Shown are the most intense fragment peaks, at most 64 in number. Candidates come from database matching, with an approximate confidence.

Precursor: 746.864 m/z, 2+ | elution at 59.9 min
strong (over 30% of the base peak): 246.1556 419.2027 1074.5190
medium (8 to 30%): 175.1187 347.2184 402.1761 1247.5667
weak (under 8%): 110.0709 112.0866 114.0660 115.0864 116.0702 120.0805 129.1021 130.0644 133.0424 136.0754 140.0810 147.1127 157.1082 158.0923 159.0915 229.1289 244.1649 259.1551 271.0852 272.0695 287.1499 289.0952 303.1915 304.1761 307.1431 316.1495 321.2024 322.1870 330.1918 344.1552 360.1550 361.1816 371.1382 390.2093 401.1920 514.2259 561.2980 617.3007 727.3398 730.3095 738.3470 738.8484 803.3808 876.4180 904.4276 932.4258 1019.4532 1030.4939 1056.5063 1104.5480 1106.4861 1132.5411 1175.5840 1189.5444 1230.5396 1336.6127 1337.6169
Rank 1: RFDPTWESLDAR 0.99
Modifications: none
Monoisotopic mass: 1491.7106 Da
From protein: Plasma alpha-L-fucosidase (FUCA2, Q9BTY2)
Location: 33-44
Species: Homo sapiens
Residues the ladder does not order: P4-T5
Ion assignments: R-17 immonium 112.09, F immonium 120.08, y_1-18 157.11, y_1-17 158.09, W immonium 159.09, y_1 175.12, y_2-17 229.13, y_2 246.16, b_2-17 287.15, b_2 304.18, int SLD 316.15, y_3-17 344.16, int FDP 360.16, y_3 361.18, b_3-18 401.19, b_3-17 402.18, b_3 419.20, int PTWE 514.23, y_5 561.30, b_5 617.30, precursor-17^2 738.35, precursor-17^2 iso1 738.85, b_6 803.38, y_7 876.42, a_7 904.43, b_7 932.43, b_8 1019.45, y_9-18 1056.51, y_9 1074.52, a_9 1104.55, b_9 1132.54, y_10 1189.54, b_10-17 1230.54, b_10 1247.57, y_11 1336.61, y_11 iso1 1337.62

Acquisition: Species sampled: Homo sapiens. Sample details: clinical group: histologically normal; time: adult; material: rectum; extract: basic reversed-phase peptide fractionation; method: basic reversed-phase fractionation, LTQ Orbitrap Elite; fraction: 08. For these spectra the fragmentation method was HCD.